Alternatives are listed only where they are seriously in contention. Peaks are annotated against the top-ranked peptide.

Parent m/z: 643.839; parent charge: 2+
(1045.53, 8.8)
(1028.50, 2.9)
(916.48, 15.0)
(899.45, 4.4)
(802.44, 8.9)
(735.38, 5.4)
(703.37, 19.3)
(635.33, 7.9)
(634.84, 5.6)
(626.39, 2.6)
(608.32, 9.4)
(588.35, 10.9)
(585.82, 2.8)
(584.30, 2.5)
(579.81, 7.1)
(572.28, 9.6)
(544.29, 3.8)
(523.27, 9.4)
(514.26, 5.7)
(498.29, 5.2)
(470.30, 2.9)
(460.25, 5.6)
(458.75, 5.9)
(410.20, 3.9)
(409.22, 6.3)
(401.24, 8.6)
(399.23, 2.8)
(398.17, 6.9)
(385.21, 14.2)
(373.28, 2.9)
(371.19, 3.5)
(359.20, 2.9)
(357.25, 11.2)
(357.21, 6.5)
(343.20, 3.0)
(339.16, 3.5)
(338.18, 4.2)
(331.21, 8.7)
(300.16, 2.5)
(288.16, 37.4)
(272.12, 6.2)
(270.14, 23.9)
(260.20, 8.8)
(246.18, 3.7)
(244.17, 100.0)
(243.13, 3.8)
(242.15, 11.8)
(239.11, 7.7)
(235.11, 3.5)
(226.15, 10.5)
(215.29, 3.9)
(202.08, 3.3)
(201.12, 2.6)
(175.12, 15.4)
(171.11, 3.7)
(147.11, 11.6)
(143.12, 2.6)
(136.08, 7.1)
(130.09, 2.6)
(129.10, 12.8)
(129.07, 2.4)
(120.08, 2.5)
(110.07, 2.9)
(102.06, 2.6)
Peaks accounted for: y(1) +R 175.12 | y(3) +GV 331.21 | y(4) +E 460.25 | y(5) +K 588.35 | y(6) +D 703.37 | y(7) +V 802.44 | y(8) +N 916.48 | y(8)^2 458.75 | y(9) +E 1045.53 | y(9)^2 523.27 | y(10)^2 +L 579.81 | y(11)^2 +G 608.32 | b(2) +AG 129.07 | b(3) +L 242.15 | b(4) +E 371.19 | b(6) +NV 584.30 | y(8)-17 899.45 | y(9)-17 1028.50 | y(9)-18^2 514.26 | a(4) 343.20 | prec-18^2 634.84 | prec-17^2 635.33 | int. GLE 300.16 | imm(E) 102.06
Sequences that fit: {"AGLENVDKEGVR": "99%"}
Intensity explained: 33%; Backbone bonds with an ion: 10 of 11; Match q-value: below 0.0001; Species: Ectocarpus siliculosus; Residues whose order the peaks leave open: G10-V11

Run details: Sample origin: Ectocarpus siliculosus. Sample conditions: strain: Ec32; material: histones from isolated nuclei; extract: acid-extracted histones, SDS-PAGE gel band, protease digest. Protease: trypsin. Tandem mass spectra were obtained on Q Exactive HF-X by means of HCD fragmentation.